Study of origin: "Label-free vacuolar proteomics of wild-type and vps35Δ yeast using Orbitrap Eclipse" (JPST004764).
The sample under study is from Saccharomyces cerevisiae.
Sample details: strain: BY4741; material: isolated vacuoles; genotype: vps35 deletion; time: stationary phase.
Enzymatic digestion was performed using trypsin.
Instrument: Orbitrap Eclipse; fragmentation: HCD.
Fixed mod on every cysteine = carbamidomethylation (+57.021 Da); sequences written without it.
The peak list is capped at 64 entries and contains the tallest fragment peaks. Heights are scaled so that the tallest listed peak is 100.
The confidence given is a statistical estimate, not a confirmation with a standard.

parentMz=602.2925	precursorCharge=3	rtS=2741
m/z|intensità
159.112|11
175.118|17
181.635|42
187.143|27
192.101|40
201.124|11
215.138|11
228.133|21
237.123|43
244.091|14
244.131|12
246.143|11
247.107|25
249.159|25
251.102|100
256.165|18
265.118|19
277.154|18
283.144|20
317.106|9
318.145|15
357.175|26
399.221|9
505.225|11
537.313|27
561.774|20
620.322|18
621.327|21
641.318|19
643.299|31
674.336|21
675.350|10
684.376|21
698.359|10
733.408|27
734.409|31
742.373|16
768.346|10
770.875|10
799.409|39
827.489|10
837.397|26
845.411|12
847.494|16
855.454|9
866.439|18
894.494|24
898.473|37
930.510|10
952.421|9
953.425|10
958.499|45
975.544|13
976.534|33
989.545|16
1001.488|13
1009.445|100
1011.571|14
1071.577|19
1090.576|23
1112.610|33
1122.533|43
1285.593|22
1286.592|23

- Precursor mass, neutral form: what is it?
  (m/z − 1.00728) × 3 = 1803.856 Da.

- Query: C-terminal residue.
  Arginine, symbol R.

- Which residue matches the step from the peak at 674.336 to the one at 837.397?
  With a residue mass of 163.063, tyrosine (Y) matches the gap of 163.061.

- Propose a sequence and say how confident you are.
  1) YTAAIYLGDYNFTHR: 99%

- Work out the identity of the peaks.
  y1: 175.118
a2: 237.123
b2-H2O: 247.107
internal-AAI: 256.165
b2: 265.118
b3-H2O: 318.145
y8^2: 505.225
y9^2: 561.774
y10^2: 643.299
y5: 674.336
y13^2: 770.875
y6: 837.397
y7: 952.421
y7 isotope: 953.425
y8: 1009.445
y9: 1122.533
y10: 1285.593
y10 isotope: 1286.592

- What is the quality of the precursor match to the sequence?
  The calculated m/z is 602.2933, so the error is -1.3 ppm.

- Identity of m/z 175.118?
  The annotation at m/z 175.118 is y1, which stands for the last residue (R), charge 1+.